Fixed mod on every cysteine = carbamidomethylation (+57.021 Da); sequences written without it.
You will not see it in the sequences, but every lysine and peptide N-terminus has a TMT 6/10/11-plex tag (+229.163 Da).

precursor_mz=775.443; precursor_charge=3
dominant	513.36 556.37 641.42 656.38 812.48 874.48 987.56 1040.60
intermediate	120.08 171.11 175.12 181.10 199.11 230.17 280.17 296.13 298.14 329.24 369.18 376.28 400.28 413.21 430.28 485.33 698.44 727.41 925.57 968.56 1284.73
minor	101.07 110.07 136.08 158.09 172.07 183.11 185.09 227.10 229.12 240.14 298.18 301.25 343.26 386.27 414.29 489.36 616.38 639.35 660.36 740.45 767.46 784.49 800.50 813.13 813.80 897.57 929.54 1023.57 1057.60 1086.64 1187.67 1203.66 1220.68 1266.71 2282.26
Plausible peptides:
* VALQGNIDPTVLFAPEAAIR [99%]
Mods: only the fixed ones | Chemical formula: C103[13C]4H175N26[15N]O30 | Monoisotopic mass: 2323.3103 Da | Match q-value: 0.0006 | Neutral mass: 2323.307 Da
Assigned peaks:
mz,ion
101.07,Imm-Q
120.08,Imm-F
158.09,y1-17
171.11,int. PT-28
172.07,int. GN
175.12,y1
181.10,int. PT-18
199.11,int. PT
227.10,int. PE
229.12,int. ID
230.17,cleaved tag
280.17,y5^2
298.14,int. APE
298.18,int. PTV
301.25,a1
329.24,b1
369.18,int. APEA
400.28,b2
413.21,int. DPTV
430.28,y4
513.36,b3
639.35,y6-17
641.42,b4
656.38,y6
698.44,b5
727.41,y7
784.49,a6
812.48,b6
874.48,y8
897.57,a7
925.57,b7
987.56,y9
1023.57,b8-17
1040.60,b8
1086.64,y10
1187.67,y11
1220.68,b10-18
1284.73,y12

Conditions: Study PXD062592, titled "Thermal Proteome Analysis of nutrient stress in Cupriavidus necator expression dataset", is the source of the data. Species of origin: Cupriavidus necator H16. Experimental condition: strain: H16; material: cells. The protein sample was treated with trypsin for digestion. Data acquired on Q Exactive. Charge deconvolution was applied to those fragments whose charge was readable.